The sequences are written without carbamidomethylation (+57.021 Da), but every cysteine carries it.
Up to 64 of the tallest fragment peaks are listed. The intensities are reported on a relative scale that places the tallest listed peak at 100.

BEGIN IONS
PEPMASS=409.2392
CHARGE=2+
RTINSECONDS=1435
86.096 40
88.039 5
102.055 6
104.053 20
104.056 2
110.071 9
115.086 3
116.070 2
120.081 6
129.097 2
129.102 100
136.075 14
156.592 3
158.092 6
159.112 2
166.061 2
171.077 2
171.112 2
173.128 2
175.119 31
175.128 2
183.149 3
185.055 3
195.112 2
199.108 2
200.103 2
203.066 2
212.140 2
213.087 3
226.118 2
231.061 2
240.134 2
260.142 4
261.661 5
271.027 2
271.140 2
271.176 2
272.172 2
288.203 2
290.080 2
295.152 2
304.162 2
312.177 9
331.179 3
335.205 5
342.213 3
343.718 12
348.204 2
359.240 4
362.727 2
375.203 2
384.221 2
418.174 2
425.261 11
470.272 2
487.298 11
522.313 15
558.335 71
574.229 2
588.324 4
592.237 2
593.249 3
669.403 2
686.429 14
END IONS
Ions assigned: Imm-L/I = 86.096 | Imm-M = 104.053 | y1-17 = 158.092 | y1 = 175.119 | int(AQ) = 200.103 | b2 = 260.142 | int(AQA) = 271.140 | y2-17 = 271.176 | y2 = 288.203 | b3 = 331.179 | y6-17^2 = 335.205 | y3-17 = 342.213 | y6^2 = 343.718 | y3 = 359.240 | int(AQAL) = 384.221 | y4-17 = 470.272 | y4 = 487.298 | y5 = 558.335 | y6-17 = 669.403 | y6 = 686.429
Putative peptide: MKAQALR, probability 99%
Chemical formula: C34H64N12O9S
Calculated mass: 816.4640 Da
Share of listed intensity explained: 49%
Bonds covered: 6 of 6
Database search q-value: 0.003
Neutral mass: 816.464 Da
Order taken from the database: none

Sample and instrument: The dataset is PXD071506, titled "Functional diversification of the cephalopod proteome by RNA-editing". Species listed for the study: Homo sapiens and Doryteuthis pealeii. Multi-protease digestion for abundance proteomics, phosphopeptide enrichment, and solvent-shift protein stability assays; LC-MS/MS on an Orbitrap Exploris 480. Proteolytic enzyme: trypsin. Fragment spectra were generated by HCD and measured on Orbitrap Exploris 480.